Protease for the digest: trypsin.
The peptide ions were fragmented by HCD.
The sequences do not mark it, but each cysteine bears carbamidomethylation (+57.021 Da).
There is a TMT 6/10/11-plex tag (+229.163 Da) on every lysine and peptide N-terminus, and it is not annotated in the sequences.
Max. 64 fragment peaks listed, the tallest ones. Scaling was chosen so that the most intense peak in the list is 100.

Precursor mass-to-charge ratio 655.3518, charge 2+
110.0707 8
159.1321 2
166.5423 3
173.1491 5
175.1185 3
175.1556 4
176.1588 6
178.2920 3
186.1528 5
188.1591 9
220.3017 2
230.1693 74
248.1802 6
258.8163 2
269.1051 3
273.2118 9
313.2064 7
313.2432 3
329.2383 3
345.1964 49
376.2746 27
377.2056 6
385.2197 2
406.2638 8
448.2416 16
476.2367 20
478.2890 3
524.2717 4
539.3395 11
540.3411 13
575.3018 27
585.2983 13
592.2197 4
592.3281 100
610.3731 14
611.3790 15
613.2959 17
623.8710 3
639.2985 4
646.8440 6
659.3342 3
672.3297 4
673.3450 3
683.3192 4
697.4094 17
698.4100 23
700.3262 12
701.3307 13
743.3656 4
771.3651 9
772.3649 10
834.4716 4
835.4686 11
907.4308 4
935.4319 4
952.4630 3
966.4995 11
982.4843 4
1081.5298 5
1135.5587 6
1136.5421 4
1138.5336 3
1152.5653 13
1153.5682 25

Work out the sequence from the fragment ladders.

The precursor's neutral mass is 1308.689 Da, given m/z 655.3518 and charge 2+.

y series read C-terminus first; origin at water plus a proton (19.018):
y1 376.2746: +357.2568 = K(+229.16)
y2 539.3395: +163.0649 = Y
y3 610.3731: +71.0336 = A
y4 697.4094: +87.0363 = S
y5 834.4716: +137.0622 = H
The last y ion falls 475.22 short of MH+, which corresponds to possibly D + M, after taking off the terminal +229.16

b ladder as read from the N-terminus, with a proton (1.007) as the base:
b1 345.1964: +344.1891 = D with the terminal +229.16
b2 476.2367: +131.0403 = M
b3 613.2959: +137.0592 = H
b4 700.3262: +87.0303 = S
b5 771.3651: +71.0389 = A
Going from the last b ion to the whole peptide (MH+ minus water): 520.32 = possibly K(+229.16) + Y

The peptide in the match is DMHSAYK, at 1308.690 Da by calculation.

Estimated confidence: 0.99
Peak identities:
230.1693: whole tag
345.1964: b1+
376.2746: y1+
476.2367: b2+
697.4094: y4+
613.2959: b3+
448.2416: a2+
610.3731: y3+
585.2983: a3+
700.3262: b4+
539.3395: y2+
771.3651: b5+
110.0707: Imm-H
646.8440: p-NH3++
834.4716: y5+
743.3656: a5+
672.3297: a4+